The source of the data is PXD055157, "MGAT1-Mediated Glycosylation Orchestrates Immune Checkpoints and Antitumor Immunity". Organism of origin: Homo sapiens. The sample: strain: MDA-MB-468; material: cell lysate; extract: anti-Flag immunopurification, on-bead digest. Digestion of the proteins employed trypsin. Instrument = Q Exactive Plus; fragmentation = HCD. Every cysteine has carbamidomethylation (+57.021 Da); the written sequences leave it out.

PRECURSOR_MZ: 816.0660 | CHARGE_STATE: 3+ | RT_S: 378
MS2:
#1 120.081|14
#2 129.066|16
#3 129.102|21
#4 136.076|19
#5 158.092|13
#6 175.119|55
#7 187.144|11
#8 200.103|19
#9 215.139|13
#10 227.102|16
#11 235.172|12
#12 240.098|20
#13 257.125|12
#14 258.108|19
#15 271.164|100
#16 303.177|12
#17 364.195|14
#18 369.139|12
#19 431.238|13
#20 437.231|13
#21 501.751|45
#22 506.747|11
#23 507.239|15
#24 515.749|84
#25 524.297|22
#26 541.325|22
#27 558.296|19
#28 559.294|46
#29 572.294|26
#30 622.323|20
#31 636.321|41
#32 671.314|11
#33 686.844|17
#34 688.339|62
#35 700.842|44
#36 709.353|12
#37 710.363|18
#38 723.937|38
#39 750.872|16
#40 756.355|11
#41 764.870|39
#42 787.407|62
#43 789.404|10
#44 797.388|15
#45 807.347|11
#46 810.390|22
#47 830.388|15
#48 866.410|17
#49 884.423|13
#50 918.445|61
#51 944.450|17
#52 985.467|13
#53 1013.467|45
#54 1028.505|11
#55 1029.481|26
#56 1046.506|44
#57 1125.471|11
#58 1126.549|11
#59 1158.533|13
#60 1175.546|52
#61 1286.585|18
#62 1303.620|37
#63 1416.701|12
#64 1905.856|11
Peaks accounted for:
- y1-NH3, 158.092
- y1, 175.119
- int. QE-H2O, 240.098
- int. QQ, 257.125
- int. QE, 258.108
- b4++, 271.164
- y2, 303.177
- b6++, 364.195
- y3, 431.238
- b9-H2O++, 506.747
- b9-NH3++, 507.239
- b9++, 515.749
- b4-NH3, 524.297
- b4, 541.325
- y4, 559.294
- b10++, 572.294
- b11++, 636.321
- y5-NH3, 671.314
- y5, 688.339
- b12++, 700.842
- b6-NH3, 710.363
- b13-NH3++, 756.355
- b13++, 764.870
- y6, 787.407
- b7-NH3, 797.388
- precursor-NH3+++, 810.390
- b14++, 830.388
- b8-NH3, 884.423
- y7, 918.445
- b16++, 944.450
- b9-NH3, 1013.467
- y8-H2O, 1028.505
- y8-NH3, 1029.481
- y8, 1046.506
- b10-NH3, 1126.549
- y9, 1175.546
- y10-NH3, 1286.585
- y11, 1416.701
- y16, 1905.856
ID: RRLDGESSELQEQMVEQQQR
Assignment confidence: almost certain
PTMs: none
Molecular formula: C97H164N34O38S
Calculated monoisotopic mass: 2445.1666 Da
Error: +3.9 ppm
Share of listed intensity explained: 72%
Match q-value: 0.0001
Taxon: Homo sapiens
Precursor neutral mass: 2445.176 Da